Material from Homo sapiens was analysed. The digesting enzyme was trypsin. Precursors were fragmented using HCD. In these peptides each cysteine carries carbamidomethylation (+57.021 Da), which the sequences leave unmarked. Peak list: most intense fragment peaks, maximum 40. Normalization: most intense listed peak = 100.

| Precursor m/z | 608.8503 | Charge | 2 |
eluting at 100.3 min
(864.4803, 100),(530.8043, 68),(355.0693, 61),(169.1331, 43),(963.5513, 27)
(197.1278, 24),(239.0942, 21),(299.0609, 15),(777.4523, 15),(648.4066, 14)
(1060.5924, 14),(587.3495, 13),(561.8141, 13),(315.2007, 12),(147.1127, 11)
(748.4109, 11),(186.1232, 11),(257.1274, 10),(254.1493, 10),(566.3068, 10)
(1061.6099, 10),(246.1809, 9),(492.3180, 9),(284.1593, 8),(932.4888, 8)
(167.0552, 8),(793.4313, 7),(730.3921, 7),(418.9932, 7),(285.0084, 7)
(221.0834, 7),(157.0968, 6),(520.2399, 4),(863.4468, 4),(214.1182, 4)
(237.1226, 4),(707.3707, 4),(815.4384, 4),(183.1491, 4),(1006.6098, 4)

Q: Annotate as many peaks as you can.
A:
147.11: y1
157.10: b1
169.13: int(PV-CO)
197.13: int(PV)
246.18: y2
254.15: b2
284.16: int(PVS)
492.32: y4
530.80: y10²⁺
648.41: y6
707.37: b7-H2O
777.45: y7
864.48: y8
963.55: y9
1060.59: y10

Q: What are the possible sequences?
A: (+43.01)-LPVSEGVFVVK
Confidence in the match: 0.99
Close rivals: none

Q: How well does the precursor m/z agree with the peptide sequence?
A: Error in ppm: -0.2 (calculated m/z 608.8504).